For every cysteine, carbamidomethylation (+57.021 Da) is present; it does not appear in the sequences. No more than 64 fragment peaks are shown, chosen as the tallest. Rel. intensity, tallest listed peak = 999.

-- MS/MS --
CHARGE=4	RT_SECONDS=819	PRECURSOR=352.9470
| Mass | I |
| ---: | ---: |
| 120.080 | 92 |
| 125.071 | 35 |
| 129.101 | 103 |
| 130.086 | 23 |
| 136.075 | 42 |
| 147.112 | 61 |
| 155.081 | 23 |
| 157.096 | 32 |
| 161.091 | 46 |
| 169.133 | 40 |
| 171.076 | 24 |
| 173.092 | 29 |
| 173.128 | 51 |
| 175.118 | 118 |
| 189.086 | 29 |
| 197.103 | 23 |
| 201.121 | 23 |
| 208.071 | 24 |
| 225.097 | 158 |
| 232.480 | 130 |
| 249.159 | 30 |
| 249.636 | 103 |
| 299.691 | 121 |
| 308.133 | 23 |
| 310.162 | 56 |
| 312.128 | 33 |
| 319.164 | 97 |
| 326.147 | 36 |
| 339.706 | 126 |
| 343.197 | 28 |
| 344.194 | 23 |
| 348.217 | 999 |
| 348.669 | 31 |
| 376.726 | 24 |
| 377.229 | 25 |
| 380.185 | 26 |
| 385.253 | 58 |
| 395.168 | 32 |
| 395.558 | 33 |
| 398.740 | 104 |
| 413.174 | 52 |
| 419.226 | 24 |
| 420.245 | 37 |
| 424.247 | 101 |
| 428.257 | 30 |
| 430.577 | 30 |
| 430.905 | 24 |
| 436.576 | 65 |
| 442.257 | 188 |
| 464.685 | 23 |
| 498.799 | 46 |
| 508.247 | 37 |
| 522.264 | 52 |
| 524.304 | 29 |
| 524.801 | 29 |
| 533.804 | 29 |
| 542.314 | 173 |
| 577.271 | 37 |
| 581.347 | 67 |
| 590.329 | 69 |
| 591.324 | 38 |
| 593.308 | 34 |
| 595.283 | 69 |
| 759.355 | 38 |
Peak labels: y1 +R at 175.118, y3 +PI at 385.253, y5^2 +GR at 299.691, y6^2 +P at 348.217, y6^3 at 232.480, y7^2 +T at 398.740, y8^2 +S at 442.257, y9^2 +L at 498.799, y10^2 +S at 542.314, y12^3 +SH at 436.576, b2 +TS at 189.086, b3 +H at 326.147, b4 +S at 413.174, y5-NH3 at 581.347, y6-NH3^2 at 339.706, y10-NH3^2 at 533.804, b2-H2O at 171.076, b3-H2O at 308.133, b4-H2O at 395.168, b5-H2O at 508.247, b6-H2O at 595.283, b7-H2O^2 at 348.669, a2 at 161.091, internal PG at 155.081, internal SL-CO at 173.128, internal SH-CO at 197.103, internal SL at 201.121, internal SH at 225.097, internal SHS at 312.128
Match: TSHSLSTPGRPIR
Assignment confidence: 99%
Formula: C59H101N21O19; Monoisotopic mass: 1407.7583 Da; Matched intensity: 66%; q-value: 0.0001; From protein: NUP160 middle TPR domain-containing protein (npp-6, Q8T8M4); Residues: 148-160

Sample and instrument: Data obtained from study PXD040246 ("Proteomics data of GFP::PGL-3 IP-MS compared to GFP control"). The origin of the sample is Caenorhabditis elegans. Sample details: material: embryos; treatment: heat stress (26 °C); extract: GFP-Trap immunoprecipitation. The digest was prepared with trypsin. Recorded with HCD fragmentation (instrument: Orbitrap Exploris 480).